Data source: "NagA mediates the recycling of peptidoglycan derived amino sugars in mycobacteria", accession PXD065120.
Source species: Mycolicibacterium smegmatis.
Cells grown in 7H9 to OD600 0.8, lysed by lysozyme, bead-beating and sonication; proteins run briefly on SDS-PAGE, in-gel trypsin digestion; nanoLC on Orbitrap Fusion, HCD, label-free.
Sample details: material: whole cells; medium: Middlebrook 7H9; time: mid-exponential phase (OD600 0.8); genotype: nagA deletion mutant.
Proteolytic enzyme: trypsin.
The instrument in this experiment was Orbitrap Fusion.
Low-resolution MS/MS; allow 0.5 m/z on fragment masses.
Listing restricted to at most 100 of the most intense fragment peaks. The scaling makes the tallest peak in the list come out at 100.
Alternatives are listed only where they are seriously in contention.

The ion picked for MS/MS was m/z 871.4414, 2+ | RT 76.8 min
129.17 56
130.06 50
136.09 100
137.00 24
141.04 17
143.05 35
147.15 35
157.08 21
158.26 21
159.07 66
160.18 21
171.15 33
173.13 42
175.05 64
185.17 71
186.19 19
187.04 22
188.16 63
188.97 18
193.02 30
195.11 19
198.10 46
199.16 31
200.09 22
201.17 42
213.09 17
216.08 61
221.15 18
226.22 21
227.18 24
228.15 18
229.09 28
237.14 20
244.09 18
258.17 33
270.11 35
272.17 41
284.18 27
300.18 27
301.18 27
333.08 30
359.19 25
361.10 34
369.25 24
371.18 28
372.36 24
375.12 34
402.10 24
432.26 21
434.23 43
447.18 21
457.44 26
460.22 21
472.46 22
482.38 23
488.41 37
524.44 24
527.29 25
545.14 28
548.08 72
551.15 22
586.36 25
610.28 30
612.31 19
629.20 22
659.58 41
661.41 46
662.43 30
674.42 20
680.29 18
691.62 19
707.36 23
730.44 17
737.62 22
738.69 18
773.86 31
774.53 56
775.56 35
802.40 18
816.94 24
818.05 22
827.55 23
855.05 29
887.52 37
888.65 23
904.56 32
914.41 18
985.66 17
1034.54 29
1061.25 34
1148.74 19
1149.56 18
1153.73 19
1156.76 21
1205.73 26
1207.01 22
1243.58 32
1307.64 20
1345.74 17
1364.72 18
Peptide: NTYGTGNFLLLNTGEK
Confidence: 99%
Modified residues: none; Elemental formula: C77H120N20O26; Theoretical neutral mass: 1740.8683 Da; Precursor mass error: -0.0 ppm; Bonds covered: 10 of 15; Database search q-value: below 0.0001; Species: Mycolicibacterium smegmatis; Order not fixed by the main ion series: N1-T2, Y3-T5, L11-N12, G14-E15
Ion assignments:
y1-18	129.17
immonium Y	136.09
y1	147.15
a2	188.16
b2-18	198.10
b2	216.08
y3	333.08
b3-18	361.10
y4	434.23
y6	661.41
a7	680.29
y7	774.53
y7+i	775.56
y8	887.52
y8+i	888.65
y9	1034.54
y10	1148.74
y11	1205.73
y13-18	1345.74